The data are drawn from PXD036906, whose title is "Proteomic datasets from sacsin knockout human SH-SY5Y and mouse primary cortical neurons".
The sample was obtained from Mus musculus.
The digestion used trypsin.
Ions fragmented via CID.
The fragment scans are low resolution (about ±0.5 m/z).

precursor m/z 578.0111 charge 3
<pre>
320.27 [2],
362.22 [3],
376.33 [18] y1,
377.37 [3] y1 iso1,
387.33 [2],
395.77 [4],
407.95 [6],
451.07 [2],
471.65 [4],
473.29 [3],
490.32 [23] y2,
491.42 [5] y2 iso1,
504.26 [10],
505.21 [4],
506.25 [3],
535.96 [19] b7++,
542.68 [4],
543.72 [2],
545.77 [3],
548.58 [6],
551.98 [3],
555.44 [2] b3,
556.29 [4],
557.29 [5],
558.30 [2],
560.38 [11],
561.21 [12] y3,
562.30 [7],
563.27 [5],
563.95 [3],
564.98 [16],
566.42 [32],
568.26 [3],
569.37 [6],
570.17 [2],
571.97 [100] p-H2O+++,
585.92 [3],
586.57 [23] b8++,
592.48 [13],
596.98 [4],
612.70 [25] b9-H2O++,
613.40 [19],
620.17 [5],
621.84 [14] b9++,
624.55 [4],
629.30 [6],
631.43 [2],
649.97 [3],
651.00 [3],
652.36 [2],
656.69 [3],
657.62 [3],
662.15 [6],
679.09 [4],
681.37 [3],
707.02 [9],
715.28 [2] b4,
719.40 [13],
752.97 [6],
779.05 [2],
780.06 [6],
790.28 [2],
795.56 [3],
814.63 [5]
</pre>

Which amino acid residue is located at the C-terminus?
Lysine, symbol K.

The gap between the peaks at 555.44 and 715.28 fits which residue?
The residue matching the gap of 159.84 is cysteine (C) with carbamidomethylation, residue mass 160.03.

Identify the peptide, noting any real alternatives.
(tmt)-IVIC(cam)VQQTANK(tmt)
ID confidence: very high
Also possible: none found

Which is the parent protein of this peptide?
Rab GTPase-activating protein 1 (Rabgap1, A2AWA9), residues 324 to 334.

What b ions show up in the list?
b3, b4, b7, b8 and b9.